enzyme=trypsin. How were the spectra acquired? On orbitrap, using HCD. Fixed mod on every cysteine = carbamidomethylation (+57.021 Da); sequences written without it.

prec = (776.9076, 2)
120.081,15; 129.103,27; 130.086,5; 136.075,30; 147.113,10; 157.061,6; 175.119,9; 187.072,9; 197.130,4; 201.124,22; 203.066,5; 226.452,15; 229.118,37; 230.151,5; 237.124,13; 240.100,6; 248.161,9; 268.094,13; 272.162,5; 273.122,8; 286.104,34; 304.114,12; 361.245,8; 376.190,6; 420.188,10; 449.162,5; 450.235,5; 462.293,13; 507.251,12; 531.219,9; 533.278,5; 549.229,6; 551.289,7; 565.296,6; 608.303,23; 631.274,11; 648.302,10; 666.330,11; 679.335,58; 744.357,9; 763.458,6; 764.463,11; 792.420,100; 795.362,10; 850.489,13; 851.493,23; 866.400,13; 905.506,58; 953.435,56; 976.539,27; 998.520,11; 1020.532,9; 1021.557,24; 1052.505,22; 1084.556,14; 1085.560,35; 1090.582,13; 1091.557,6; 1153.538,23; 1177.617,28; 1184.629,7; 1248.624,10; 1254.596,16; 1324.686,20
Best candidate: VEFSNAIIATGSSTR, fairly high
PTMs: none | Calculated mass: 1551.7893 Da | Precursor error: +7.3 ppm | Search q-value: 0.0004 | Observed mass: 1551.801 Da
Annotation: 120.081 [immonium F]; 175.119 [y1]; 201.124 [a2]; 229.118 [b2]; 273.122 [internal SNA]; 376.190 [b3]; 420.188 [internal FSNA]; 450.235 [y4]; 507.251 [y5]; 608.303 [y6]; 631.274 [b6-17]; 648.302 [b6]; 679.335 [y7]; 744.357 [b7-17]; 792.420 [y8]; 905.506 [y9]; 976.539 [y10]; 1085.560 [b11-18]; 1090.582 [y11]; 1177.617 [y12]; 1324.686 [y13]
Looks chimeric with: DSTYSM(+15.99)SSTLTLTK, charge 2, m/z 775.87; its peaks: 147.113 [y1]; 203.066 [b2]; 248.161 [y2]; 304.114 [b3]; 361.245 [y3]; 462.293 [y4]; 763.458 [y7]; 850.489 [y8]; 1084.556 [y10]